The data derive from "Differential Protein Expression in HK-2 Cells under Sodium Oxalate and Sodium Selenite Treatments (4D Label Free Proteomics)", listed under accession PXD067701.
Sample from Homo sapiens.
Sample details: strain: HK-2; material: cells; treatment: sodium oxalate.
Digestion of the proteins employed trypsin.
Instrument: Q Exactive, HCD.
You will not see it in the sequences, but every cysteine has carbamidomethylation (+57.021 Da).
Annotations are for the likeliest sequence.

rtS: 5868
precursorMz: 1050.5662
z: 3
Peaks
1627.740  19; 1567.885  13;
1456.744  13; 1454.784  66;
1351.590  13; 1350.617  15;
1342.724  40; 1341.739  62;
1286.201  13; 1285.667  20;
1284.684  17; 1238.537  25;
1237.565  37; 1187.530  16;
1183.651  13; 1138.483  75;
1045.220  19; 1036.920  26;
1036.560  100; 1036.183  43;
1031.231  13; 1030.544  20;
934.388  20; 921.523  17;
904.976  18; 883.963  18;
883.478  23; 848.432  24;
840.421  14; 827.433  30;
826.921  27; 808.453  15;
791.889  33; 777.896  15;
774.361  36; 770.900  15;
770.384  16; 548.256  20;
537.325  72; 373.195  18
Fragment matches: 808.453 y8 | 1036.560 y10 +DL | 1183.651 y11 +F | 1284.684 y12 +T | 1341.739 y13 +G | 1454.784 y14 +L | 1567.885 y15 +L | 791.889 b13²⁺ | 848.432 b14²⁺ +L | 904.976 b15²⁺ +L | 1342.724 y24-NH3²⁺
Hits:
1) VYEGERPLTK[Carbamyl]DNHLLGTFDLTGIPPAPR, 0.35